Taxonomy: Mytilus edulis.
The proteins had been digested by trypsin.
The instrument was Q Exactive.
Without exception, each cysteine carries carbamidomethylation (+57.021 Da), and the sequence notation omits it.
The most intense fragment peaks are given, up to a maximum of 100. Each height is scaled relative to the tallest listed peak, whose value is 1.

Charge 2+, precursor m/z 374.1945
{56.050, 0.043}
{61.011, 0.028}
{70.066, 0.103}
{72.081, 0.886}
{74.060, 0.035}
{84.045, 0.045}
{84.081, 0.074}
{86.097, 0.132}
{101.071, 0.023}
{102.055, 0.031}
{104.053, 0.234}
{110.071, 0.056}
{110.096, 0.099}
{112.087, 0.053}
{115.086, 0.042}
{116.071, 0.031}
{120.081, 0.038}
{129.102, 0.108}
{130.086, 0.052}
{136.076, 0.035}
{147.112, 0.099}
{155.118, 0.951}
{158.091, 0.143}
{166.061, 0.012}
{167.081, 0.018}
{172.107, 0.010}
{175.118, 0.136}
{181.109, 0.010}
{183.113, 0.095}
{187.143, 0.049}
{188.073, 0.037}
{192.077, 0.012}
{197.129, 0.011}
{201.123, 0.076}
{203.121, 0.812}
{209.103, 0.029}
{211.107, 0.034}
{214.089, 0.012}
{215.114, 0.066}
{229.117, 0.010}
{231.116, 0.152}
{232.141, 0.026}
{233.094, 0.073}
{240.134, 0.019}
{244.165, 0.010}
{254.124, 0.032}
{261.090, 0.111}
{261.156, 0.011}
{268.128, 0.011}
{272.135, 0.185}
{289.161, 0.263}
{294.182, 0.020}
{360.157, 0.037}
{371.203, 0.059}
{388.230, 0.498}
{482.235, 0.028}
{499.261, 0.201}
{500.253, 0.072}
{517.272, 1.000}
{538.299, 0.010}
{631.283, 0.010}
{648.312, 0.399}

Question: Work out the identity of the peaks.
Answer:
72.081  imm. V
84.045  imm. E-H2O
102.055  imm. E
104.053  imm. M
112.087  imm. R-NH3
158.091  y1-NH3
175.118  y1
201.123  internal-EV-CO
203.121  a2
211.107  internal-EV-H2O
215.114  y2-NH3
229.117  internal-EV
231.116  b2
232.141  y2
233.094  internal-ME-CO
261.090  internal-ME
272.135  y3-NH3
289.161  y3
360.157  b3
371.203  y4-NH3
388.230  y4
499.261  y5-H2O
517.272  y5
631.283  y6-NH3
648.312  y6

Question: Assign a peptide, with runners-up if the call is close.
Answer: VMEVGGR (confidence 99%)

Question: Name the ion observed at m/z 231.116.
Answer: The peak at m/z 231.116 is b2: the first 2 residues (VM), charge 1+.

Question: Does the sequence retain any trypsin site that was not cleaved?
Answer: None were missed.

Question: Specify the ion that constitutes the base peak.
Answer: At m/z 517.272 the ion is y5, which denotes the last 5 residues (EVGGR), charge 1+.